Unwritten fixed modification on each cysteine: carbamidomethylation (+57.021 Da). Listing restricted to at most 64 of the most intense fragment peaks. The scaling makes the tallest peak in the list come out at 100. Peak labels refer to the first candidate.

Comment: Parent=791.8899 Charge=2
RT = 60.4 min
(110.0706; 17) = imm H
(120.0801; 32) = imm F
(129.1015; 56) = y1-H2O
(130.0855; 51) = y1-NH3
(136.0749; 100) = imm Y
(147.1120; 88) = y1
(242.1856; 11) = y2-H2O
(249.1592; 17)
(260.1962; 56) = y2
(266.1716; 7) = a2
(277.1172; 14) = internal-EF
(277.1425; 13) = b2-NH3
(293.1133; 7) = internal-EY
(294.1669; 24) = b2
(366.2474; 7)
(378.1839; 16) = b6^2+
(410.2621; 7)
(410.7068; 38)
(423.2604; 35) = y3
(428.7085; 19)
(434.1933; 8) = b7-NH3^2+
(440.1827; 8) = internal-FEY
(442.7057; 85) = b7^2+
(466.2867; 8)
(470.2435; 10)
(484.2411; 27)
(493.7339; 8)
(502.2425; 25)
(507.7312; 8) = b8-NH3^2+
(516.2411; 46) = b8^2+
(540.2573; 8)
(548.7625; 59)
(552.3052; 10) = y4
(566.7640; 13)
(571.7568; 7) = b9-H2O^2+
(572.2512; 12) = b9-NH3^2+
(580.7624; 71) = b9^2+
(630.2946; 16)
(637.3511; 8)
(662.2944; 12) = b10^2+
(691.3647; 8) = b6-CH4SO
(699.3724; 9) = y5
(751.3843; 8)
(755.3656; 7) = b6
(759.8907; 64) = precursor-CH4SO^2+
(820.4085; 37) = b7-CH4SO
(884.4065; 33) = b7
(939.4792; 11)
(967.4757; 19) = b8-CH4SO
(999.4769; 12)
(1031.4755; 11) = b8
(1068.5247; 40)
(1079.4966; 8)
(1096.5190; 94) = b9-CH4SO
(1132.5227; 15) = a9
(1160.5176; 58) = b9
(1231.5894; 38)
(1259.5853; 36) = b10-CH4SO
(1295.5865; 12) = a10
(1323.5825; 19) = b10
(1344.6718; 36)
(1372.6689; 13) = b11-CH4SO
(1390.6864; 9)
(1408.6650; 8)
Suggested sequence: HRVTM(ox)NEFEYLK
Conf.: high
Also possible: none
Mods: oxidation on M5; Formula: C70H107N19O21S; Calculated mass: 1581.7610 Da; Error: +2.7 ppm; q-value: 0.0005; Protein match: RAC-alpha serine/threonine-protein kinase (AKT1, P31749); Taxon: Homo sapiens; Precursor neutral mass: 1581.765 Da; Stretches of unproven order: H1-R2, V3-N6

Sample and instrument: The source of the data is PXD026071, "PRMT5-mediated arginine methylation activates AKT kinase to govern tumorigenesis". The sample material stems from Homo sapiens. Sample conditions: strain: HEK293T; material: cells; genotype: HA-AKT1 overexpression; time: 48 h post transfection; extract: HA immunoprecipitation, AKT1 gel band. The enzyme used for digestion was trypsin. Which instrument and fragmentation? Orbitrap Fusion Lumos and HCD.